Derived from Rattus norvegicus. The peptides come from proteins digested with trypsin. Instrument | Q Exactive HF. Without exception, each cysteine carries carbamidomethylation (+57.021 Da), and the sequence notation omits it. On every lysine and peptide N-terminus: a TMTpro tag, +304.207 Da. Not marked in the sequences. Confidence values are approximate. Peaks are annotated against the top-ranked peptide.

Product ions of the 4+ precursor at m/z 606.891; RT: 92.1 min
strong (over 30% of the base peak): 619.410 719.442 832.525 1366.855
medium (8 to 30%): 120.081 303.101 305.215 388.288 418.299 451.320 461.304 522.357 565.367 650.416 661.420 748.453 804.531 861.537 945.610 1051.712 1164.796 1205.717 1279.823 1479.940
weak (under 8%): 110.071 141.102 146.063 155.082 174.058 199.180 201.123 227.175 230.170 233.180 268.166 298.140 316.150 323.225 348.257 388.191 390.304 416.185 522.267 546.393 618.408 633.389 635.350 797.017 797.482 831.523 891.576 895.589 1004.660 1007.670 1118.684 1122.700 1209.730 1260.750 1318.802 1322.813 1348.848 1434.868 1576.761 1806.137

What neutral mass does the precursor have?
Neutral mass: 2423.535 Da; formula: (m/z − 1.00728) × 4.

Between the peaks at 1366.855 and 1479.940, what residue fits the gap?
A gap of 113.085 fits leucine or isoleucine (L/I), residue mass 113.084.

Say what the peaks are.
{"451.32": "y1 +K", "522.36": "y2 +A", "619.41": "y3 +P", "1051.71": "y4 +K", "1164.80": "y5 +I", "1279.82": "y6 +D", "1366.86": "y7 +S", "1479.94": "y8 +L", "797.02": "y9++ +I", "418.30": "b1 +I", "565.37": "b2 +F", "719.44": "b4 +PG", "832.53": "b5 +L", "945.61": "b6 +I", "1260.75": "b9 +LSD", "1806.14": "b11 +IK", "1348.85": "y7-H2O", "390.30": "a1", "804.53": "a5", "155.08": "int(PG)", "199.18": "int(LI-CO)", "201.12": "int(LS)", "227.18": "int(LI)", "268.17": "int(PGL)", "298.14": "int(LSD-H2O)", "316.15": "int(LSD)", "546.39": "int(IK)", "661.42": "int(DIK)", "748.45": "int(SDIK)", "120.08": "imm F", "305.22": "tag ion"}

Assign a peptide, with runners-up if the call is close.
IFPGLILSDIKPAK
Estimated confidence: secure

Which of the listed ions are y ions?
y1, y2, y3, y4, y5, y6, y7, y8 and y9.

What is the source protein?
Adenylate cyclase type 1 (Adcy1, A0ABK0LB28), residues 483 to 496.

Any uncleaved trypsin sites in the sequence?
No missed cleavages.